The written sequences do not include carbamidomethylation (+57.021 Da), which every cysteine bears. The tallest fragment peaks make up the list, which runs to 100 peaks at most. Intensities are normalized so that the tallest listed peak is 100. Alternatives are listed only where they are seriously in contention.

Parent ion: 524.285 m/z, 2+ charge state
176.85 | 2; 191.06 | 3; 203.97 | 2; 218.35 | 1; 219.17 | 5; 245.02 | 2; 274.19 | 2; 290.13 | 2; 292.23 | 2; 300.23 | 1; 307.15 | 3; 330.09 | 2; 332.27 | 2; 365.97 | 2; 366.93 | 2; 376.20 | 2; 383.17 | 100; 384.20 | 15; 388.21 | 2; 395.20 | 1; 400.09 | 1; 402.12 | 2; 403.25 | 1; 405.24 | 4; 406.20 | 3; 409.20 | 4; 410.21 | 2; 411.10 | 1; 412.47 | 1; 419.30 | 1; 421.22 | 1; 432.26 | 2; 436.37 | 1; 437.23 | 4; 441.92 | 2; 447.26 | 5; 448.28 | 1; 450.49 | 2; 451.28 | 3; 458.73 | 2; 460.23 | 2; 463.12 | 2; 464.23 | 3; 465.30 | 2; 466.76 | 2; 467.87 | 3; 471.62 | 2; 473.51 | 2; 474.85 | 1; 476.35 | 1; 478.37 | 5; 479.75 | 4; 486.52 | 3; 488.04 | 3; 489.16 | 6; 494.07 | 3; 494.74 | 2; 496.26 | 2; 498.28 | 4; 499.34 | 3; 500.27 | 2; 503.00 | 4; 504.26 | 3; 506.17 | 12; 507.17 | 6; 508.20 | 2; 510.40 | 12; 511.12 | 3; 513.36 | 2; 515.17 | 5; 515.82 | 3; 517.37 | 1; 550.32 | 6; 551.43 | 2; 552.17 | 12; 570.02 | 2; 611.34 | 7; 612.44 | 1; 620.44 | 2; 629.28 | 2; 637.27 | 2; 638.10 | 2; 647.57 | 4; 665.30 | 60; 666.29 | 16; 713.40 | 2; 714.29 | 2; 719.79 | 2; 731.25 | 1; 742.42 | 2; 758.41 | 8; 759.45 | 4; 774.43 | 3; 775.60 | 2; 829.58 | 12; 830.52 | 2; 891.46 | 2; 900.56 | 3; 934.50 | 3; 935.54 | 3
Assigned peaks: [(383.17, "b3"), (384.20, "b3 13C"), (437.23, "y3"), (498.28, "b4"), (550.32, "y4"), (551.43, "y4 13C"), (611.34, "b5"), (612.44, "b5 13C"), (665.30, "y5"), (666.29, "y5 13C"), (758.41, "b6"), (759.45, "b6 13C"), (934.50, "y7")]
Top candidate: LIRDIM[Oxidation]DR
Confidence: 99%
Calculated monoisotopic mass: 1046.5543 Da
Share of listed intensity explained: 48%
Backbone bonds with an ion: 5 of 7
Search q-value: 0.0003
Residues whose order the peaks leave open: I2-R3, D7-R8

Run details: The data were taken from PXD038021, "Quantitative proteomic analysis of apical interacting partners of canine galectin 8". This sample is of Canis lupus familiaris origin. Recorded for this sample: treatment: GST-galectin 8 pull-down; extract: apical biotinylation and two-step affinity purification. Proteolysis: trypsin. Spectra from LTQ Orbitrap Elite, fragmentation method CID. Fragments were measured at unit resolution, so match them within 0.5 m/z.